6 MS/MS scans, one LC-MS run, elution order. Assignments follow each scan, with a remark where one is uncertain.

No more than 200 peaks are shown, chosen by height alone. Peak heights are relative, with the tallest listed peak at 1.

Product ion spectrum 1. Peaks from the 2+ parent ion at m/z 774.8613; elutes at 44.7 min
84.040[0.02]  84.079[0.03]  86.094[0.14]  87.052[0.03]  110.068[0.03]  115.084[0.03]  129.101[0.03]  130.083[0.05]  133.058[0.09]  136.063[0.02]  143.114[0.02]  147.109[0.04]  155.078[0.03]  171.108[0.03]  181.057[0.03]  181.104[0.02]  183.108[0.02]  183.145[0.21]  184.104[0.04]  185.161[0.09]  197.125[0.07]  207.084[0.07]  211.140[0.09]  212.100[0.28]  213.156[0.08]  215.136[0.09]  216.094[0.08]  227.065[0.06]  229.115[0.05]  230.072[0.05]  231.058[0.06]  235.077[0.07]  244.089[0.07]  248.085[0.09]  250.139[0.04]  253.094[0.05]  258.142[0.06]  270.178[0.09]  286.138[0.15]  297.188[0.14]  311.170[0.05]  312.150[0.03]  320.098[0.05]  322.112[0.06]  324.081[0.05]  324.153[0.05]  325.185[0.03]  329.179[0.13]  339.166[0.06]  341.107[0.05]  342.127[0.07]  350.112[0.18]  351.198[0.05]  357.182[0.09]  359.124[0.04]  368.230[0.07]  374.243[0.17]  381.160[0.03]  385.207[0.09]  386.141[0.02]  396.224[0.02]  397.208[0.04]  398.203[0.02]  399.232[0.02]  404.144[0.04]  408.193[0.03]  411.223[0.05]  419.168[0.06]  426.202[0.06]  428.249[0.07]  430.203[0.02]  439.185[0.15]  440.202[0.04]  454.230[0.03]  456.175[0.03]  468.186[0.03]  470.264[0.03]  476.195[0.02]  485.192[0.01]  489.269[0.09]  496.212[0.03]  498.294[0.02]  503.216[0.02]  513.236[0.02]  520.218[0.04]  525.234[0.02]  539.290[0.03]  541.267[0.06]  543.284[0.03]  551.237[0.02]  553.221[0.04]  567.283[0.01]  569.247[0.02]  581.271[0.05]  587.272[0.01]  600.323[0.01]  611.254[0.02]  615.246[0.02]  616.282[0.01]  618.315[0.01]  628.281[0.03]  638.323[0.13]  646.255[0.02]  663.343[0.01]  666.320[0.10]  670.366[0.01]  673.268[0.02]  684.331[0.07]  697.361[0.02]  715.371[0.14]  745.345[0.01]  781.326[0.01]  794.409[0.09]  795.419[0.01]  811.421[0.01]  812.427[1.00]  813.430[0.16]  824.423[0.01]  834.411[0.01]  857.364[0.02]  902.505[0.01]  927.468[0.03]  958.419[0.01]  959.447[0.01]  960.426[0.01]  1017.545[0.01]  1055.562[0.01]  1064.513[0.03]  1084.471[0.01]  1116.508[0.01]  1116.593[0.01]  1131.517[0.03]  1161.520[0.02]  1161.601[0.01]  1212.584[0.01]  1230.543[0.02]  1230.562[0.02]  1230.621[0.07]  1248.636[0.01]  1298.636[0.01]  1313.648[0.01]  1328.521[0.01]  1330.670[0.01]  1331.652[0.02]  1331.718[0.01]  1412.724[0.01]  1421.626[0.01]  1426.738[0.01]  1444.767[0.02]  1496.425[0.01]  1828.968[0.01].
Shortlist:
1. EINSSDVSQLVEDN 0.90
Calculated mass: 1547.6951 Da | Precursor error: +8.3 ppm
Peak labels:
86.094: imm. L/I
133.058: y1
215.136: a2
230.072: y2-H2O
231.058: y2-NH3
248.085: y2
329.179: a3
339.166: b3-H2O
357.182: b3
359.124: y3-H2O
426.202: b4-H2O
476.195: y4
513.236: b5-H2O
628.281: b6-H2O
646.255: b6
745.345: b7
960.426: b9

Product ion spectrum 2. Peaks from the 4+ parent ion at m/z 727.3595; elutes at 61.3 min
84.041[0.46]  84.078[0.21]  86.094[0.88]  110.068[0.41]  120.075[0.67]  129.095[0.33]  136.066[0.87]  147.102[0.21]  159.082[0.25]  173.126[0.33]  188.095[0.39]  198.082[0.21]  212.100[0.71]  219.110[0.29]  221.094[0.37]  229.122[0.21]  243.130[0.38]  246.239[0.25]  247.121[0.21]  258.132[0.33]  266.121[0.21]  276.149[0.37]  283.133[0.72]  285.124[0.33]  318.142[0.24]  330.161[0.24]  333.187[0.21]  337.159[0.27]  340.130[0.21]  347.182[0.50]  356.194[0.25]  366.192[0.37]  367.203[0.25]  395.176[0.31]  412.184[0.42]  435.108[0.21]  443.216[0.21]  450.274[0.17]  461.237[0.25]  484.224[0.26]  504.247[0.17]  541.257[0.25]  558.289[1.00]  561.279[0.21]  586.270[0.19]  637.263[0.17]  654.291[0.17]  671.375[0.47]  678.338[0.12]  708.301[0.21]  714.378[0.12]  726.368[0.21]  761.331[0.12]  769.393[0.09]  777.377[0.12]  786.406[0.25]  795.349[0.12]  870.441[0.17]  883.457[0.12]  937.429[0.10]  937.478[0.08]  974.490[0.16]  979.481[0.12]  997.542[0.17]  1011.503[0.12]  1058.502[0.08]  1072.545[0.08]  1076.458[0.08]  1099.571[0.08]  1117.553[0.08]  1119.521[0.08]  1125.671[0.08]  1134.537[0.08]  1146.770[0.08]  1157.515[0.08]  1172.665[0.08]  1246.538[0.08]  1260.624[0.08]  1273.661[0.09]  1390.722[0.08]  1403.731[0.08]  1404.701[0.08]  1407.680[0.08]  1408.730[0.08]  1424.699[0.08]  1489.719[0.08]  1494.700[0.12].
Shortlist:
1. NTYGAFASLELAQHFVEQNDLPNAEK 0.90
Calculated mass: 2905.3883 Da | Precursor error: +7.1 ppm
Peak labels:
86.094: imm. L/I
198.082: b2-H2O
276.149: y2
330.161: y3-NH3
337.159: int. AQH
347.182: y3
412.184: int. PNAE
443.216: y4-H2O
461.237: y4
484.224: int. AQHF
504.247: int. FVEQ
541.257: y5-NH3
558.289: y5
637.263: b6-NH3
654.291: b6
671.375: y6
708.301: b7-NH3
769.393: y7-NH3
786.406: y7
795.349: b8-NH3
870.441: y15^2+
1011.503: y9-NH3
1157.515: y10
1403.731: y12

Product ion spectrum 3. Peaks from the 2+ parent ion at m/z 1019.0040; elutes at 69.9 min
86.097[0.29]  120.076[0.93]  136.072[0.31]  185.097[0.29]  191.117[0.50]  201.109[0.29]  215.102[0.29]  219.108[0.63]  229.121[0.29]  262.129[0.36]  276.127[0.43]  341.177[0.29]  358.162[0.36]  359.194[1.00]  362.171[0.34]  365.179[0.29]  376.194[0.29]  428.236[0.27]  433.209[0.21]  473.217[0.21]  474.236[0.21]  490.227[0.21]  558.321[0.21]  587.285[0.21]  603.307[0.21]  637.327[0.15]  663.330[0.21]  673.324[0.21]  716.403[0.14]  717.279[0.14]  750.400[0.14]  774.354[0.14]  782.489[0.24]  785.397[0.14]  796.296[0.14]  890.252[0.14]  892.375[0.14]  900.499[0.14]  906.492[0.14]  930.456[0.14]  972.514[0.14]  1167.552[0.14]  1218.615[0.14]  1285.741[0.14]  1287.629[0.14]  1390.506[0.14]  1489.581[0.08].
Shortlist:
1. FAGIDVFDIEVDELDPDK 0.90
Calculated mass: 2035.9626 Da | Precursor error: +15.1 ppm
Peak labels:
86.097: imm. L/I
120.076: a1
191.117: a2
201.109: b2-H2O
215.102: int. DV
219.108: b2
229.121: int. ID
276.127: b3
341.177: y3-H2O
358.162: int. DIE
359.194: y3
362.171: int. DVF
376.194: int. FDI
474.236: y4
587.285: y5
603.307: b6
750.400: b7
930.456: y8
1287.629: y11

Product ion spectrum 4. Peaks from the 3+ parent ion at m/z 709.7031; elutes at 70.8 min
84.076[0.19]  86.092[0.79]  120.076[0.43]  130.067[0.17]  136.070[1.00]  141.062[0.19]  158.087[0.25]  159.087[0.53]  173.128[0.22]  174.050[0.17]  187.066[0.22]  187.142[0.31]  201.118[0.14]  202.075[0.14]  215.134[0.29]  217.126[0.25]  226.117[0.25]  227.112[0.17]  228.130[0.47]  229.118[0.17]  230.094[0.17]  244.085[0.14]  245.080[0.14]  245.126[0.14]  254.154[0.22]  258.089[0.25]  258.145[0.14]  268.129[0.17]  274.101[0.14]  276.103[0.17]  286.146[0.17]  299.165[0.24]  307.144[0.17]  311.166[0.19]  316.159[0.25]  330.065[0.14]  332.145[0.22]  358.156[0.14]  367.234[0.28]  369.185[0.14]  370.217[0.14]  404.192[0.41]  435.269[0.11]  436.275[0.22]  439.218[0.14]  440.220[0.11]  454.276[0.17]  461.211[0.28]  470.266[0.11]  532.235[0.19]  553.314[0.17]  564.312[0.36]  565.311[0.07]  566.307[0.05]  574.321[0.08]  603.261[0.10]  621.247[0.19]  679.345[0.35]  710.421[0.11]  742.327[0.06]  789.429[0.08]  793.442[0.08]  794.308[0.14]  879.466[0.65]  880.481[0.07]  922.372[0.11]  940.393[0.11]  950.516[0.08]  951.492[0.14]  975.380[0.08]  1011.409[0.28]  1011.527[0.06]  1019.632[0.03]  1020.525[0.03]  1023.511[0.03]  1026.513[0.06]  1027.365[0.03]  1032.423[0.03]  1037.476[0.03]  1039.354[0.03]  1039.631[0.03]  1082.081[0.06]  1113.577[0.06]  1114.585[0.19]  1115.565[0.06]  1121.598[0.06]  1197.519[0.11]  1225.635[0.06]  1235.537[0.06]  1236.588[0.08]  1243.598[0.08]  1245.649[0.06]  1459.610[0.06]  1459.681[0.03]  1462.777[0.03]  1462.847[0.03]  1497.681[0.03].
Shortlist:
1. INAIASPFAEYASLDELFR 0.90
Calculated mass: 2126.0684 Da | Precursor error: +8.9 ppm
Peak labels:
158.087: y1-NH3
228.130: b2
299.165: b3
435.269: y3
553.314: b6-NH3
564.312: y4
565.311: y4 isotope
566.307: y4 2nd isotope
679.345: y5
879.466: y7
880.481: y7 isotope
950.516: y8
1113.577: y9

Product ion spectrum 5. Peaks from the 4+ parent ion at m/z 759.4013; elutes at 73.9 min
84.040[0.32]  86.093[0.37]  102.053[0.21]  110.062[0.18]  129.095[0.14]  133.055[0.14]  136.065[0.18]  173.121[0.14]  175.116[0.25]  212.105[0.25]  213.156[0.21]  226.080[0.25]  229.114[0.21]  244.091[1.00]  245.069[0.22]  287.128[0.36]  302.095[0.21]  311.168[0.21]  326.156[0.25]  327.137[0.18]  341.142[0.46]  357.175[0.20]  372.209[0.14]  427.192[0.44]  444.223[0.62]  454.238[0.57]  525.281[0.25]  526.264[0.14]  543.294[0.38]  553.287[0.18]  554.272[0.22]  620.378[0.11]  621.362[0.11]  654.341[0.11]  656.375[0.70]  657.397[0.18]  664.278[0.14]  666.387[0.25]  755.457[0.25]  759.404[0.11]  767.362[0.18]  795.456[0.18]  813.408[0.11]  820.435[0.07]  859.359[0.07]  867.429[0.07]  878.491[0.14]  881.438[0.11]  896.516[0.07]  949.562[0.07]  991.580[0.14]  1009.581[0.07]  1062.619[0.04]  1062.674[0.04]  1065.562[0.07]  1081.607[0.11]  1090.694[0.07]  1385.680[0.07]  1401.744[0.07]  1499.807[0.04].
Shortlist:
1. DQLAPGGELVLETLVVEGDENTVLVPGDR 0.90
Calculated mass: 3033.5506 Da | Precursor error: +8.4 ppm
Peak labels:
102.053: imm. E
175.116: y1
212.105: int. PGG
226.080: b2-H2O
244.091: b2
302.095: int. EGD
341.142: int. PGGE
357.175: b3
427.192: y4-NH3
444.223: y4
525.281: b5
526.264: y5-NH3
543.294: y5
656.375: y6
755.457: y7
759.404: parent^4+
881.438: b9
1081.607: y10-H2O

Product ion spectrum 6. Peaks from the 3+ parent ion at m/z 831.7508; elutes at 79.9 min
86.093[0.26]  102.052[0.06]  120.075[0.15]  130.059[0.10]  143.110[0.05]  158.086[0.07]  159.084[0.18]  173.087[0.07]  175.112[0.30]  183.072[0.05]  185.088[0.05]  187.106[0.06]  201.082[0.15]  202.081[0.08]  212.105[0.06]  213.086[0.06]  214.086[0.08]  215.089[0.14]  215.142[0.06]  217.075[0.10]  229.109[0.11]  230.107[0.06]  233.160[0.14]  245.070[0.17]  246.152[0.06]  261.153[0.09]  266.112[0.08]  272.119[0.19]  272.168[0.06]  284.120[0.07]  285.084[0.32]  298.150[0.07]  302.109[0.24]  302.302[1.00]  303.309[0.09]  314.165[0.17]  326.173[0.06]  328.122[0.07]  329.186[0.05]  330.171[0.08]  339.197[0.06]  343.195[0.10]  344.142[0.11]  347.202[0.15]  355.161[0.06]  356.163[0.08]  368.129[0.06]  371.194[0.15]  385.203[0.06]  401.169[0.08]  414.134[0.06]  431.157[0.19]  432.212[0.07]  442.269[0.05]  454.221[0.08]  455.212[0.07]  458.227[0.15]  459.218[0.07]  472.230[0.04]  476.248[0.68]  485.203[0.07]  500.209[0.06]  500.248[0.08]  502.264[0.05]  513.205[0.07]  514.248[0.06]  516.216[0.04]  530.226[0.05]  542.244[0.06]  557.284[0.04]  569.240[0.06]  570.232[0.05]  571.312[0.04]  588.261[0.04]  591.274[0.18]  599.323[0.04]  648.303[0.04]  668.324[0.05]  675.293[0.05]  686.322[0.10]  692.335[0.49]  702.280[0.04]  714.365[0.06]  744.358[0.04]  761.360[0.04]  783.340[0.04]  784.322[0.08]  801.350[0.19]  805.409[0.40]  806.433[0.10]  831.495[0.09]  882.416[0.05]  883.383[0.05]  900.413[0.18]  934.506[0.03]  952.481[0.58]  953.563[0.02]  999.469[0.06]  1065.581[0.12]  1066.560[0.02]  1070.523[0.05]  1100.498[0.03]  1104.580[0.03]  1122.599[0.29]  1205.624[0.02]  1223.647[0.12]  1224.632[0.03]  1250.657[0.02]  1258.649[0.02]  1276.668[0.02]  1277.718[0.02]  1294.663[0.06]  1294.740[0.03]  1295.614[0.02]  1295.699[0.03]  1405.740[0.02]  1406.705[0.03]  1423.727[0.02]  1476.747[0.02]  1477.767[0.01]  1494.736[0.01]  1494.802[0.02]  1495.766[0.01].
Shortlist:
1. WDEVGVDVVAEATGIFLTDETAR 0.75
2. WDEVGVDVVAEATGLFLTDETAR 0.25
Peak labels (best match):
158.086: y1-NH3
175.112: y1
215.142: int. LT
230.107: y4-NH3^2+
246.152: y2
302.109: b2
329.186: y3-H2O
330.171: y3-NH3
343.195: int. ATGI
344.142: int. DEV
347.202: y3
371.194: int. VGVD
385.203: int. EVGV
401.169: int. DEVG
431.157: b3
458.227: y4-H2O
459.218: y4-NH3
476.248: y4
530.226: b4
569.240: b5-H2O
591.274: y5
668.324: b6-H2O
675.293: y6-NH3
686.322: b6
692.335: y6
783.340: b7-H2O
801.350: b7
805.409: y7
882.416: b8-H2O
900.413: b8
952.481: y8
999.469: b9
1065.581: y9
1070.523: b10
1104.580: y10-H2O
1122.599: y10
1205.624: y11-H2O
1223.647: y11
1224.632: y11 isotope
1276.668: y12-H2O
1294.663: y12
1405.740: y13-H2O
1406.705: y13-NH3
1423.727: y13
1476.747: y14-H2O
1477.767: y14-H2O isotope
1494.736: y14

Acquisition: Phosphoproteomic-style LC-MS/MS runs of what is probably Klebsiella pneumoniae, with peptides enriched by hydroxy acid-modified metal oxide chromatography (HAMMOC). Runs include enriched samples, a precipitate fraction and a magA-labelled sample set, each in duplicate. Phosphopeptide enrichment by HAMMOC (hydroxy acid-modified metal oxide chromatography) followed by LC-MS/MS; some runs analyse a precipitate fraction. The digest was prepared with trypsin.